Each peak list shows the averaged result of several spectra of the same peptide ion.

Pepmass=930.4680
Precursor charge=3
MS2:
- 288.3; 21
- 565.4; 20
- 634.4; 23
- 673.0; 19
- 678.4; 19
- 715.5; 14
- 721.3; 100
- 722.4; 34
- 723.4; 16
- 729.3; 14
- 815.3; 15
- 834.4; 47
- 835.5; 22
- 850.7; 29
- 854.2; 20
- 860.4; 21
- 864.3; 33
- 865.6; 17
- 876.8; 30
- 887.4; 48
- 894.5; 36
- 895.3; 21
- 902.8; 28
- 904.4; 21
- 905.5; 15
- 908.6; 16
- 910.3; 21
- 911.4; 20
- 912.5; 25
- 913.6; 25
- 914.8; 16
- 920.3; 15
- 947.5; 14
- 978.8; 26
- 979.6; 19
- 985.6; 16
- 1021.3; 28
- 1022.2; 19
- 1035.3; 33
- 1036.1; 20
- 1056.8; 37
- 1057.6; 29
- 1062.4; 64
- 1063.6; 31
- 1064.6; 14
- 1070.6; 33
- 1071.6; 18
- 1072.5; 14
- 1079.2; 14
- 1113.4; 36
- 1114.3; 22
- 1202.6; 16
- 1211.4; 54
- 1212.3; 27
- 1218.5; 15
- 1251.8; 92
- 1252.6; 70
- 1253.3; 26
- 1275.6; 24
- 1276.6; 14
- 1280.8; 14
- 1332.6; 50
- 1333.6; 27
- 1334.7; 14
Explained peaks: 288.3 [y2 +IR] | 634.4 [y5 +AC[Carbamidomethyl]D] | 721.3 [y6 +S] | 834.4 [y7 +I] | 947.5 [y8 +L] | 1062.4 [y9 +D] | 1218.5 [y11 +GV] | 1275.6 [y12 +G] | 1332.6 [y13 +G] | 860.4 [y17(2+)] | 985.6 [y19(2+) +IH] | 1021.3 [y20(2+) +A] | 1056.8 [y21(2+) +A] | 1113.4 [y22(2+) +I] | 1211.4 [y24(2+) +PV] | 850.7 [y25(3+) +K] | 565.4 [b5] | 678.4 [b6 +I] | 1070.6 [b10] | 673.0 [b13(2+) +GGC[Carbamidomethyl]] | 729.3 [b14(2+) +I] | 864.3 [b18(2+)] | 978.8 [b20(2+) +DL] | 1035.3 [b21(2+) +I] | 1251.8 [b25(2+)] | 722.4 [y6 isotope] | 835.5 [y7 isotope] | 1063.6 [y9 isotope] | 1071.6 [b10 isotope] | 1276.6 [y12 isotope] | 1333.6 [y13 isotope]
Call: C[Pyro-carbamidomethyl]PKPVIAAIHGGC[Carbamidomethyl]IGGGVDLISAC[Carbamidomethyl]DIR - high, 99%
Monoisotopic mass: 2788.3823 Da
Intensity explained: 58%
Backbone bonds with an ion: 17 of 26

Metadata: The sample comes from Rattus norvegicus. Fragmentation: CID. Fragment masses are of low resolution, good to about 0.5 m/z.